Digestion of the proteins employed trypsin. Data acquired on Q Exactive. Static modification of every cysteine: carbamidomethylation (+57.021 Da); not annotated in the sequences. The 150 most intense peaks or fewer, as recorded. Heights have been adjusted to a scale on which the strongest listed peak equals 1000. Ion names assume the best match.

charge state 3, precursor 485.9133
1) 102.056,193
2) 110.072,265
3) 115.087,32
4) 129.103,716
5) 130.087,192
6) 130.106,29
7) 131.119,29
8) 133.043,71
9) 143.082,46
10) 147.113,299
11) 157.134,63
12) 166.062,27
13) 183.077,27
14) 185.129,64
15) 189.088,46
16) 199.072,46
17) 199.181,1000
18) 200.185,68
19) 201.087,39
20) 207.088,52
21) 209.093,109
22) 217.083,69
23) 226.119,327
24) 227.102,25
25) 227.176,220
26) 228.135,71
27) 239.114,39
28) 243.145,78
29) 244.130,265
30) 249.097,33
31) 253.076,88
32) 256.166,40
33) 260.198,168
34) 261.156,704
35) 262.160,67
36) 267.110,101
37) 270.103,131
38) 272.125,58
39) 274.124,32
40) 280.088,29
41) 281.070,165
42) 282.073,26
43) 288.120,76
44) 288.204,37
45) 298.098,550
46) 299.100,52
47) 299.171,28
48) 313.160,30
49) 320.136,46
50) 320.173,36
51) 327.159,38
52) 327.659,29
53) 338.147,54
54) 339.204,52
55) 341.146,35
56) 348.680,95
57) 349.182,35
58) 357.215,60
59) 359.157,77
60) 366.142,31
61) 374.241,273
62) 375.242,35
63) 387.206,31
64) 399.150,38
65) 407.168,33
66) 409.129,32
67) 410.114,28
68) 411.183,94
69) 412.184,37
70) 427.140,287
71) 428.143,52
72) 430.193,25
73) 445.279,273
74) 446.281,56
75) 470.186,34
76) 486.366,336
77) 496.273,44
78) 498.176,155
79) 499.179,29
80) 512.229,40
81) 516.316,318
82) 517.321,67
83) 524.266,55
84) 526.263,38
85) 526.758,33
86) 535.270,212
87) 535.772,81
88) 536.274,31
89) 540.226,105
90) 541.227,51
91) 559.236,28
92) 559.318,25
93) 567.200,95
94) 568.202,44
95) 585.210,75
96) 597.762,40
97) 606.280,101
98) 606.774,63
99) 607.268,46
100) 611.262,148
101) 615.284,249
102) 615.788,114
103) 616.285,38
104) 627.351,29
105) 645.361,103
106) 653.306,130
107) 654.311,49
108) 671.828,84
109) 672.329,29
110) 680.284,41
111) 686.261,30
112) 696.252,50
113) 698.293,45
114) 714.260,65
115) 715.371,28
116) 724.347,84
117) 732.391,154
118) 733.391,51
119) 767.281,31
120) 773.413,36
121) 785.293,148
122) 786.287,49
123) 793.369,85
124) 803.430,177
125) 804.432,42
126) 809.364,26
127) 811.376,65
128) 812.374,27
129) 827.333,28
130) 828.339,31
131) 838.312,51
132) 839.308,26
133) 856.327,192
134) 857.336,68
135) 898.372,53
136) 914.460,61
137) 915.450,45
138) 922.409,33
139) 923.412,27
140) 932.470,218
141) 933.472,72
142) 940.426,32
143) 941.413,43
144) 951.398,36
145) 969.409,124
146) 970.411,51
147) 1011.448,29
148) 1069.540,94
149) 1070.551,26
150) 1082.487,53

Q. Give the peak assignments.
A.
  147.11 y1
  261.16 y2
  374.24 y3
  445.28 y4
  516.32 y5
  645.36 y6
  732.39 y7
  803.43 y8
  932.47 y9
  1069.54 y10
  535.27 y10^2
  615.28 y11^2
  671.83 y12^2
  227.18 b2
  387.21 b3
  524.27 b4
  653.31 b5
  327.16 b5^2
  724.35 b6
  811.38 b7
  940.43 b8
  1082.49 b10
  129.10 y1-H2O
  130.09 y1-NH3
  243.15 y2-H2O
  244.13 y2-NH3
  357.22 y3-NH3
  627.35 y6-H2O
  715.37 y7-NH3
  914.46 y9-H2O
  915.45 y9-NH3
  526.26 y10-H2O^2
  526.76 y10-NH3^2
  606.28 y11-H2O^2
  606.77 y11-NH3^2
  793.37 b7-H2O
  922.41 b8-H2O
  199.18 a2
  496.27 a4
  115.09 internal-AA-CO
  143.08 internal-AA
  157.13 internal-AL-CO
  183.08 internal-EA-H2O
  185.13 internal-AL
  189.09 internal-SE-CO
  199.07 internal-SE-H2O
  201.09 internal-EA
  217.08 internal-SE
  228.14 internal-LN
  239.11 internal-HE-CO
  249.10 internal-HE-H2O
  256.17 internal-AAL
  267.11 internal-HE
  270.10 internal-CH-CO
  272.13 internal-EAA
  274.12 internal-IC
  288.12 internal-EAS
  298.10 internal-CH
  299.17 internal-ALN
  320.14 internal-HEA-H2O
  338.15 internal-HEA
  359.16 internal-ASEA
  409.13 internal-CHE-H2O
  411.18 internal-ICH
  427.14 internal-CHE
  498.18 internal-CHEA
  540.23 internal-ICHE
  102.06 imm E
  110.07 imm H
  133.04 imm C(cam)
  130.11 y1-H2O isotope
  200.19 a2 isotope
  262.16 y2 isotope
  299.10 internal-CH isotope
  327.66 b5^2 isotope
  375.24 y3 isotope
  412.18 internal-ICH isotope
  428.14 internal-CHE isotope
  446.28 y4 isotope
  499.18 internal-CHEA isotope
  517.32 y5 isotope
  535.77 y10^2 isotope
  536.27 y10^2 2nd isotope
  541.23 internal-ICHE isotope
  615.79 y11^2 isotope
  616.29 y11^2 2nd isotope
  654.31 b5 isotope
  672.33 y12^2 isotope
  733.39 y7 isotope
  804.43 y8 isotope
  812.37 b7 isotope
  923.41 b8-H2O isotope
  933.47 y9 isotope
  1070.55 y10 isotope

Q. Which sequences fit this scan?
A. LICHEASEAALNK (0.99)

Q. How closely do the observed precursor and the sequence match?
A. The m/z calculates to 485.9135, so the error is -0.5 ppm.

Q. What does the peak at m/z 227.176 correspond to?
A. The ion b2 gives the peak at m/z 227.176; it corresponds to the first 2 residues (LI), charge 1+.

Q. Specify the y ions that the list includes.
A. y1, y2, y3, y4, y5, y6, y7, y8, y9, y10, y11 and y12.